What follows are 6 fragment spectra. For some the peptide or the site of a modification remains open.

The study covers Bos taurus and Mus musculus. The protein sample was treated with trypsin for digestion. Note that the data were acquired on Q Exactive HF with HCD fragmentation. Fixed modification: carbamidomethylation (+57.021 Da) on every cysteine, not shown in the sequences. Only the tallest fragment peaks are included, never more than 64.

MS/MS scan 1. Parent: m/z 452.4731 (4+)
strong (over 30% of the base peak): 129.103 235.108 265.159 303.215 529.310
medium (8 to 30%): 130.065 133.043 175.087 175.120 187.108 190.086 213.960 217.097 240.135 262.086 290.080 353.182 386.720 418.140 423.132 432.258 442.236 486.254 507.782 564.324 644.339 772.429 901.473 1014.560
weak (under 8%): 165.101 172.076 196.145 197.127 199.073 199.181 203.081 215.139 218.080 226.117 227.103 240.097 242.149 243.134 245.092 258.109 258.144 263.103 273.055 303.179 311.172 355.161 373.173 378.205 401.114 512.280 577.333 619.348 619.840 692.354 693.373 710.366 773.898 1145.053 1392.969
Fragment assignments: 133.043 (C(cam) immonium); 175.120 (y1); 215.139 (int(LE-CO)); 227.103 (int(PE)); 235.108 (a2); 240.097 (int(EQ-H2O)); 240.135 (int(EK-H2O)); 242.149 (int(QL)); 243.134 (int(LE)); 245.092 (b2-H2O); 258.109 (int(EQ)); 258.144 (int(EK)); 262.086 (int(CE-CO)); 263.103 (b2); 265.159 (y4++); 290.080 (int(CE)); 303.215 (y2); 355.161 (int(EKD-H2O)); 373.173 (int(EKD)); 378.205 (y6-NH3++); 386.720 (y6++); 418.140 (int(CEQ)); 423.132 (b3); 432.258 (y3); 442.236 (y7-H2O++); 486.254 (int(LEKD)); 507.782 (y8++); 512.280 (y4-NH3); 529.310 (y4); 564.324 (y9++); 619.348 (y10-H2O++); 619.840 (y10-NH3++); 644.339 (y5); 772.429 (y6); 901.473 (y7); 1014.560 (y8)
Best candidate: DFCEQLLEKDPEKR (very high)
Share of listed intensity explained: 74%; Backbone bonds with an ion: 11 of 13; Protein's organism: Mus musculus; Order not shown by the fragments: D1-F2, E4-Q5

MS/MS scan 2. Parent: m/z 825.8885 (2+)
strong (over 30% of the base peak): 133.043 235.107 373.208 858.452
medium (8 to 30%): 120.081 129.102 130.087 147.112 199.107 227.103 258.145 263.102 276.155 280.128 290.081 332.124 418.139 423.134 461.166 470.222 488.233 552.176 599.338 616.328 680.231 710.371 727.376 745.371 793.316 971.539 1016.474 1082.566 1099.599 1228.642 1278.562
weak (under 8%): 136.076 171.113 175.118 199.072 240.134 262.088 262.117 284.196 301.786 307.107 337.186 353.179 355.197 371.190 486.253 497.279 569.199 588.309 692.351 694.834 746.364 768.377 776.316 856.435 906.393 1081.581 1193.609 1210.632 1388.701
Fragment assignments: 120.081 (F immonium); 129.102 (y1-H2O); 130.087 (y1-NH3); 133.043 (C(cam) immonium); 147.112 (y1); 199.107 (int(PE-CO)); 227.103 (int(PE)); 235.107 (a2); 258.145 (y2-H2O); 263.102 (b2); 276.155 (y2); 290.081 (int(CE)); 353.179 (int(EQL-H2O)); 355.197 (y3-H2O); 371.190 (int(EQL)); 373.208 (y3); 418.139 (int(CEQ)); 423.134 (b3); 470.222 (y4-H2O); 486.253 (int(LEKD)); 488.233 (y4); 552.176 (b4); 616.328 (y5); 680.231 (b5); 694.834 (y11++); 745.371 (y6); 768.377 (y12++); 793.316 (b6); 858.452 (y7); 906.393 (b7); 971.539 (y8); 1081.581 (y9-H2O); 1082.566 (y9-NH3); 1099.599 (y9); 1210.632 (y10-H2O); 1228.642 (y10); 1278.562 (b10)
Best candidate: DFCEQLLEKDPEK (very high)
Share of listed intensity explained: 79%; Backbone bonds with an ion: 12 of 12; Protein's organism: Mus musculus; Order not shown by the fragments: none

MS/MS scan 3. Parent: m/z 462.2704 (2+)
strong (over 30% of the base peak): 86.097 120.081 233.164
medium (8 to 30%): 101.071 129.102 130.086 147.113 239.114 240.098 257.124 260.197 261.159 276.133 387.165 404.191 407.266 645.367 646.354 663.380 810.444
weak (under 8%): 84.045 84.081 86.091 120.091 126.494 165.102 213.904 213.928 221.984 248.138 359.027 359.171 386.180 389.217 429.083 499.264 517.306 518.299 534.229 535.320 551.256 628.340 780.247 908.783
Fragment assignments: 84.045 (Q-NH3 immonium); 84.081 (K-NH3 immonium); 86.097 (L/I immonium); 101.071 (Q immonium); 120.081 (F immonium); 129.102 (y1-H2O); 130.086 (y1-NH3); 147.113 (y1); 233.164 (a2); 248.138 (int(FQ-CO)); 257.124 (int(QQ)); 260.197 (y2); 261.159 (b2); 276.133 (int(FQ)); 389.217 (b3); 404.191 (int(FQQ)); 407.266 (y3); 499.264 (b4-H2O); 518.299 (y4-NH3); 535.320 (y4); 551.256 (int(FQQF)); 646.354 (y5-NH3); 663.380 (y5); 810.444 (y6)
Best candidate: LFQQFLK (very high)
Share of listed intensity explained: 81%; Backbone bonds with an ion: 6 of 6; Protein's organism: Mus musculus; Order not shown by the fragments: none

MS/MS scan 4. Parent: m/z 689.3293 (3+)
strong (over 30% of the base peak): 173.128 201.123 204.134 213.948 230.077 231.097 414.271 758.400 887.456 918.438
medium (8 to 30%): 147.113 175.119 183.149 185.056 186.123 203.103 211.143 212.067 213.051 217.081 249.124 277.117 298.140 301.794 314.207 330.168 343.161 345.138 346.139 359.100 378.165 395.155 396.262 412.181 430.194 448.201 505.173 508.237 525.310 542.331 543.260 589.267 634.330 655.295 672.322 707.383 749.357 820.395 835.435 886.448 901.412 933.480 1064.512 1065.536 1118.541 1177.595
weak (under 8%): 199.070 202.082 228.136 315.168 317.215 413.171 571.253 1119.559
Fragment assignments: 147.113 (y1); 173.128 (int(LS-CO)); 183.149 (int(PI-CO)); 186.123 (y2-H2O); 199.070 (int(ES-H2O)); 201.123 (int(LS)); 202.082 (a2); 204.134 (y2); 211.143 (int(PI)); 212.067 (b2-H2O); 213.051 (b2-NH3); 217.081 (int(ES)); 228.136 (int(NL)); 230.077 (b2); 249.124 (int(EF-CO)); 277.117 (int(EF)); 314.207 (int(LSL)); 315.168 (a3); 317.215 (y3); 330.168 (int(SLE)); 343.161 (b3); 345.138 (int(SEQ)); 396.262 (y4-H2O); 412.181 (b4-H2O); 413.171 (b4-NH3); 414.271 (y4); 430.194 (b4); 505.173 (int(CSEQ)); 525.310 (y5-NH3); 542.331 (y5); 655.295 (b6-NH3); 672.322 (b6); 758.400 (y7); 901.412 (y8-NH3); 918.438 (y8); 1118.541 (y10)
Best candidate: DNLSLEFESLCSEQPIGK (very high)
Share of listed intensity explained: 63%; Backbone bonds with an ion: 12 of 17; Protein's organism: Mus musculus; Order not shown by the fragments: D1-N2, L5-E6, F7-E8, S9-L10, S12-E13

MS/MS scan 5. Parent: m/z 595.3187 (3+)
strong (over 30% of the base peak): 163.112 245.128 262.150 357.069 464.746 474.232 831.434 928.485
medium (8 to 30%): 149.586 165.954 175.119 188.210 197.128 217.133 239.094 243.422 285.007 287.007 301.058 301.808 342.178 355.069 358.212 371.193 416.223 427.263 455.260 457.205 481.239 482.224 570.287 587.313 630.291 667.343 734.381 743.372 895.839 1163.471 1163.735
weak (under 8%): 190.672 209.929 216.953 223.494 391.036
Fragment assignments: 175.119 (y1); 217.133 (int(PF-CO)); 245.128 (int(PF)); 262.150 (y2); 342.178 (int(PPF)); 358.212 (int(PFI)); 371.193 (b3); 416.223 (y7++); 457.205 (y4-NH3); 464.746 (y8++); 474.232 (y4); 481.239 (b5-H2O); 482.224 (b5-NH3); 570.287 (y5-NH3); 587.313 (y5); 630.291 (b6); 667.343 (int(PPFIPD)); 734.381 (y6); 743.372 (b7); 831.434 (y7); 928.485 (y8)
Best candidate: QLEAGMLIPPFIPDSR (very high)
Share of listed intensity explained: 64%; Backbone bonds with an ion: 10 of 15; Protein's organism: Mus musculus; Order not shown by the fragments: Q1-E3, A4-M6, P13-D14

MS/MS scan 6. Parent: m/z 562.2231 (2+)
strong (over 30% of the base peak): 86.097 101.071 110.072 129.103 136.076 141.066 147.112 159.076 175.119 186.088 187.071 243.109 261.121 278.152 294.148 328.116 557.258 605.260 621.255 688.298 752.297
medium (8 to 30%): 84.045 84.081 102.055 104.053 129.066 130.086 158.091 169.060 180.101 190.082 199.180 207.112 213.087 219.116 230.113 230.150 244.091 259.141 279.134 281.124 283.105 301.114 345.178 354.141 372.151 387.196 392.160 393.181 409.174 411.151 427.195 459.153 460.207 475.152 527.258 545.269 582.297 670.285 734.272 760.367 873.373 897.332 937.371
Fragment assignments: 84.045 (Q-NH3 immonium); 84.081 (K-NH3 immonium); 101.071 (Q immonium); 104.053 (M immonium); 129.103 (y1-H2O); 130.086 (y1-NH3); 147.112 (y1); 159.076 (a2); 169.060 (b2-H2O); 187.071 (b2); 230.150 (y2-CH4SO); 244.091 (b3); 294.148 (y2); 301.114 (int(DGQ)); 328.116 (int(PDD)); 345.178 (y3-CH4SO); 354.141 (b4-H2O); 372.151 (b4); 409.174 (y3); 459.153 (int(MPDD)); 460.207 (y4-CH4SO); 475.152 (int(PDDM(ox))); 557.258 (y5-CH4SO); 621.255 (y5); 688.298 (y6-CH4SO); 752.297 (y6); 873.373 (y8-CH4SO); 937.371 (y8)
Best candidate: ADGQMPDDM(ox)K (low) / ADGQM(ox)PDDMK (low)
The peaks do not settle the modification site.
Protein's organism: Mus musculus